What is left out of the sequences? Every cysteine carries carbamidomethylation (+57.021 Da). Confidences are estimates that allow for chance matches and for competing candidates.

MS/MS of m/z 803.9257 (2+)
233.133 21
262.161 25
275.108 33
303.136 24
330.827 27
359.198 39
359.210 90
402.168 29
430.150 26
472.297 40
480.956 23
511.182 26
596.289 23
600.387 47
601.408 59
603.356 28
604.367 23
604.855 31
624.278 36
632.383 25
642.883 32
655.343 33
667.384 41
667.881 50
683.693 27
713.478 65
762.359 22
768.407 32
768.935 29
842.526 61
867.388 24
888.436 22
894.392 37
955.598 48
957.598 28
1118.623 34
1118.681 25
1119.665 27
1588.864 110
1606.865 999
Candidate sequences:
- ASDGASYLELKLPSR, 0.99
Modifications: none
Elemental formula: C70H115N19O24
Monoisotopic mass: 1605.8362 Da
Precursor mass error: +0.4 ppm
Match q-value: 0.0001
Neutral mass: 1605.837 Da
Order not fixed by the main ion series: S2-D3, G4-A5, P13-R15
Identified fragments: 359.20 is y3, 472.30 is y4, 600.39 is y5, 713.48 is y6, 842.53 is y7, 955.60 is y8, 1118.68 is y9, 603.36 is y10 2+, 667.38 is y12 2+, 768.41 is y14 2+, 402.17 is b5, 894.39 is b9, 1606.87 is prec, 667.88 is y12 2+ iso1

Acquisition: Source organism: Arabidopsis thaliana. The proteins were cleaved with trypsin. The instrument was timsTOF Pro, and the fragmentation method was CID.